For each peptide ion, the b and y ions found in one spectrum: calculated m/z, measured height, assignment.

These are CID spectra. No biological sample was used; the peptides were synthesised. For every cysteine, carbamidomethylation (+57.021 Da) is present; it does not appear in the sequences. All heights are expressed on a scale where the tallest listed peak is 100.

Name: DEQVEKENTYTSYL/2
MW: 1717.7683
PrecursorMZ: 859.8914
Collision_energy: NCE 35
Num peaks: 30
245.077 1 b2
295.165 30 y2
373.135 13 b3
382.197 14 y3
472.204 19 b4
483.245 45 y4
537.241 2 b9^2+
601.246 29 b5
618.773 13 b10^2+
624.293 2 y10^2+
646.308 37 y5
669.296 15 b11^2+
712.812 20 b12^2+
729.341 36 b6
737.857 18 y12^2+
747.356 21 y6
794.344 86 b13^2+
802.378 28 y13^2+
858.384 1 b7
972.427 32 b8
990.441 10 y8
1073.475 51 b9
1118.536 22 y9
1236.538 100 b10
1247.579 23 y10
1337.586 52 b11
1346.647 8 y11
1424.618 42 b12
1474.706 1 y12
1587.681 1 b13

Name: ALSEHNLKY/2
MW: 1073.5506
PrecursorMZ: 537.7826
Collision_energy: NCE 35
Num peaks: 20
182.081 12 y1
185.128 15 b2
269.155 1 y4^2+
272.160 5 b3
310.176 20 y2
337.685 4 y5^2+
383.198 5 b7^2+
401.203 1 b4
402.206 2 y6^2+
423.260 7 y3
445.722 93 y7^2+
447.246 56 b8^2+
502.264 18 y8^2+
652.305 11 b6
674.362 24 y5
765.389 100 b7
803.405 10 y6
890.437 59 y7
893.484 20 b8
1003.521 1 y8

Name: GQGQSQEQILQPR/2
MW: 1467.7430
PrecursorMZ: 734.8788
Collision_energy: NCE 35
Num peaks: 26
243.109 1 b3
272.172 66 y2
371.167 3 b4
400.230 56 y3
442.253 1 y7^2+
458.199 1 b5
506.283 1 y8^2+
513.314 32 y4
549.799 1 y9^2+
586.258 4 b6
613.828 2 y10^2+
626.398 16 y5
642.339 11 y11^2+
706.368 3 y12^2+
715.301 5 b7
754.457 13 y6
843.359 6 b8
883.500 15 y7
956.443 16 b9
1011.558 9 y8
1069.527 48 b10
1098.590 19 y9
1197.586 100 b11
1226.649 1 y10
1283.670 5 y11
1294.639 2 b12